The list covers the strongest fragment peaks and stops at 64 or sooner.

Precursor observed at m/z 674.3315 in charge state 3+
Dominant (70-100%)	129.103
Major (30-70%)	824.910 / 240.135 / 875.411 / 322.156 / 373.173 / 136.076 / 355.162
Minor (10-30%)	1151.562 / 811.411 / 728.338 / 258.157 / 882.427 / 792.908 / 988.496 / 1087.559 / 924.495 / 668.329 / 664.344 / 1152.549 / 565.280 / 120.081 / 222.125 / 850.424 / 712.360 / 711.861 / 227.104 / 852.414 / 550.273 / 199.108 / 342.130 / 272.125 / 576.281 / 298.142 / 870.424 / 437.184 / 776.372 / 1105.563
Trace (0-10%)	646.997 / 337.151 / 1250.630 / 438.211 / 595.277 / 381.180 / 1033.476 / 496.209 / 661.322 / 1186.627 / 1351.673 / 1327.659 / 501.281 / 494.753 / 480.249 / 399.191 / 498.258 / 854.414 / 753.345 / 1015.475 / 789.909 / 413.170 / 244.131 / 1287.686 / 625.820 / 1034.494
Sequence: EKDPEATVYIFYKDM[+15.9949]R
Match confidence: 99%
Could also be: none close
Formula: C91H137N21O29S
Precursor mass error: +5.7 ppm
Intensity explained: 77%
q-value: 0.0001
From protein: Putative adenylylsulfate reductase-associated electron transfer protein QmoB (SAMN02745219_03060, A0A1M6L585)
Protein positions: 330-345
Order taken from the database: E1-K2, P4-E5, M15-R16
Identified fragments: 120.081: imm(F), 136.076: imm(Y), 227.104: b4-NH3^2, 240.135: b2-H2O, 244.131: internal-KD, 258.157: y2-CH4SO, 298.142: internal-PEA, 322.156: y2, 342.130: internal-DPE, 355.162: b3-H2O, 373.173: b3, 399.191: internal-PEAT, 413.170: internal-DPEA, 437.184: y3, 438.211: y6^2, 494.753: y7^2, 498.258: internal-PEATV, 501.281: y4-CH4SO, 550.273: y13^3, 565.280: y4, 576.281: y8^2, 625.820: y9^2, 661.322: internal-PEATVY, 664.344: y5-CH4SO, 668.329: precursor-H2O^3, 711.861: y11^2, 712.360: y11^2 13C, 728.338: y5, 753.345: b7-H2O, 792.908: b13^2, 811.411: y6-CH4SO, 824.910: y13^2, 850.424: b14^2, 852.414: b8-H2O, 870.424: b8, 875.411: y6, 882.427: y14^2, 924.495: y7-CH4SO, 988.496: y7, 1015.475: b9-H2O, 1033.476: b9, 1087.559: y8-CH4SO, 1151.562: y8, 1186.627: y9-CH4SO, 1250.630: y9, 1287.686: y10-CH4SO, 1351.673: y10

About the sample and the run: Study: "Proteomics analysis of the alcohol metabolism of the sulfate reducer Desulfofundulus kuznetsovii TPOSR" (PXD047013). Organism of origin: Desulfofundulus sp. TPOSR. Experimental condition: strain: TPOSR (DSM 110707); genome: GCF_011393055.1; material: cells; treatment: lactate (20 mM) as electron donor; time: mid-exponential phase. Digested with trypsin. For these measurements the instrument was Orbitrap Exploris 480 and fragmentation was done by HCD.